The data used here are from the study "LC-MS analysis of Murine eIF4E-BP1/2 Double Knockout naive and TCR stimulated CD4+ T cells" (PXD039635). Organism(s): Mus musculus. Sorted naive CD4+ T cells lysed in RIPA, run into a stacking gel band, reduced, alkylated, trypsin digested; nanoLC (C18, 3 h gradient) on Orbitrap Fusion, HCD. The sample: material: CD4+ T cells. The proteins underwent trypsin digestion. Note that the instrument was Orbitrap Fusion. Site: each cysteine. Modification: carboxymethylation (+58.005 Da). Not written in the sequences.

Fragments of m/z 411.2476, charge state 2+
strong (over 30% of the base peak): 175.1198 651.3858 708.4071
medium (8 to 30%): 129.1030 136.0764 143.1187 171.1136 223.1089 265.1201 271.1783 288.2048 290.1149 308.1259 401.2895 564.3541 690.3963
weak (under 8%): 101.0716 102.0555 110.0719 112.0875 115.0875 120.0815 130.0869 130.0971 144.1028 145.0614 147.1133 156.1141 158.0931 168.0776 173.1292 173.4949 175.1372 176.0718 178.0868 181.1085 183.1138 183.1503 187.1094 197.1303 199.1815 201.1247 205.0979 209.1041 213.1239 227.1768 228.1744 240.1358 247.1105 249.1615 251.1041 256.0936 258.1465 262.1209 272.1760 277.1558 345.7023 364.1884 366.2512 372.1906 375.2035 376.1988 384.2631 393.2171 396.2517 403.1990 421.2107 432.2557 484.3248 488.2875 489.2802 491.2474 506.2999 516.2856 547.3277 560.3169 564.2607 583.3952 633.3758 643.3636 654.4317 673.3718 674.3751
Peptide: LGSYLIR
Confidence: 99%
PTMs: none
Elemental formula: C38H64N10O10
Calculated mass: 820.4807 Da
Matched intensity: 77%
Bond coverage: 6 of 6
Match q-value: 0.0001
From protein: Nuclear autoantigen Sp-100 (Sp100, O35892)
Taxon: Mus musculus
Observed mass: 820.481 Da
Annotation:
* 112.09 = imm R-NH3
* 136.08 = imm Y
* 143.12 = a2
* 145.06 = int(GS)
* 158.09 = y1-NH3
* 171.11 = b2
* 175.12 = y1
* 199.18 = int(LI-CO)
* 223.11 = int(SY-CO)
* 227.18 = int(LI)
* 240.14 = b3-H2O
* 249.16 = int(YL-CO)
* 251.10 = int(SY)
* 258.15 = b3
* 271.18 = y2-NH3
* 277.16 = int(YL)
* 288.20 = y2
* 290.11 = int(GSY-H2O)
* 308.13 = int(GSY)
* 345.70 = y6-H2O²⁺
* 364.19 = int(SYL)
* 384.26 = y3-NH3
* 393.22 = a4
* 401.29 = y3
* 403.20 = b4-H2O
* 421.21 = b4
* 516.29 = b5-H2O
* 547.33 = y4-NH3
* 564.35 = y4
* 633.38 = y5-H2O
* 651.39 = y5
* 690.40 = y6-H2O
* 708.41 = y6